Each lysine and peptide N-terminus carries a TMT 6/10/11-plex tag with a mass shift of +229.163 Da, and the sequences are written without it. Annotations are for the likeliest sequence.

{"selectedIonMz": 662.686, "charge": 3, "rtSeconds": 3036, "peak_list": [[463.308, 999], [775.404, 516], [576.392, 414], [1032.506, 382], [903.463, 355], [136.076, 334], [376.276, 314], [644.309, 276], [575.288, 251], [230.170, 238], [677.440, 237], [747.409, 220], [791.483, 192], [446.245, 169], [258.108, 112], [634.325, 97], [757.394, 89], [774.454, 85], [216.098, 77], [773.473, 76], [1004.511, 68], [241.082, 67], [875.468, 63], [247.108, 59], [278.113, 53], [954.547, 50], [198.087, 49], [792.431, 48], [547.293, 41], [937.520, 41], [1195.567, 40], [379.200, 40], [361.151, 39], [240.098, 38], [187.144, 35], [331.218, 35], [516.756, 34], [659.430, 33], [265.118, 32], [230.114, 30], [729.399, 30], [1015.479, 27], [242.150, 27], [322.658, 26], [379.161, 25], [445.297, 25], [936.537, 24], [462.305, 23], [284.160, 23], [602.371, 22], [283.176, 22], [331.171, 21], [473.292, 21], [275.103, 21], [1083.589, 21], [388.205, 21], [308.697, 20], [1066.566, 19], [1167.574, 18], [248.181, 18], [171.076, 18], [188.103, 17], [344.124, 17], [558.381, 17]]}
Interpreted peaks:
  376.276 y1 +K
  463.308 y2 +S
  576.392 y3 +L
  677.440 y4 +T
  791.483 y5 +N
  954.547 y6 +Y
  1083.589 y7 +E
  331.218 b1 +T
  446.245 b2 +D
  575.288 b3 +E
  775.404 b5 +SI
  903.463 b6 +Q
  1032.506 b7 +E
  1195.567 b8 +Y
  445.297 y2-H2O
  558.381 y3-H2O
  659.430 y4-H2O
  773.473 y5-H2O
  774.454 y5-NH3
  936.537 y6-H2O
  937.520 y6-NH3
  1066.566 y7-NH3
  644.309 b4-H2O
  757.394 b5-H2O
  1015.479 b7-NH3
  547.293 a3
  747.409 a5
  875.468 a6
  1004.511 a7
  1167.574 a8
  188.103 int NT-CO
  198.087 int NT-H2O
  216.098 int NT
  230.114 int QE-CO
  240.098 int QE-H2O
  242.150 int IQ
  258.108 int QE
  278.113 int YN
  361.151 int YNT-H2O
  379.161 int YNT
  136.076 immonium Y
  230.170 intact tag
Top hit: TDESIQEYNTLSK (confidence 0.99)
Molecular formula: C80[13C]8H142N18[15N]2O31
Calculated mass: 1985.0359 Da
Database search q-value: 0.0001
Precursor neutral mass: 1985.036 Da

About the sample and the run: Organism: Drosophila melanogaster. For digestion, trypsin was used. Mass spectrometer: Orbitrap Fusion. Fragmentation method: HCD.